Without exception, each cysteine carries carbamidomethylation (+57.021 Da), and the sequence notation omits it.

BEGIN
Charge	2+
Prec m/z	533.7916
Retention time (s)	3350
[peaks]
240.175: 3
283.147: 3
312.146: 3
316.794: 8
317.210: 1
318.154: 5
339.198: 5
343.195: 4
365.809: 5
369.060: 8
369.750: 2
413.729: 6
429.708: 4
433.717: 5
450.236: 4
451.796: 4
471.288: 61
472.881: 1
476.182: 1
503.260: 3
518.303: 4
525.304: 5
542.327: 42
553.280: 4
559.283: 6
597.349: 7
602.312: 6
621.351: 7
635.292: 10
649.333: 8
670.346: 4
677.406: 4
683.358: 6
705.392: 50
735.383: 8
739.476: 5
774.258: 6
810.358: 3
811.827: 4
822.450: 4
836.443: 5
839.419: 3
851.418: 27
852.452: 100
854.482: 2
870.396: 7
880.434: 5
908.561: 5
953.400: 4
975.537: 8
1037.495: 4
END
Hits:
1. TLFYAPGLGK 90%
PTMs: none
Monoisotopic mass: 1065.5859 Da
Precursor mass error: -16.1 ppm
Matched intensity: 52%
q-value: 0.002
Measured neutral mass: 1065.569 Da
Peak labels:
* 852.452 = y8
* 471.288 = y5
* 705.392 = y7
* 542.327 = y6
* 525.304 = y6-NH3

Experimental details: Digestion was done with trypsin. The spectra were recorded on timsTOF Pro.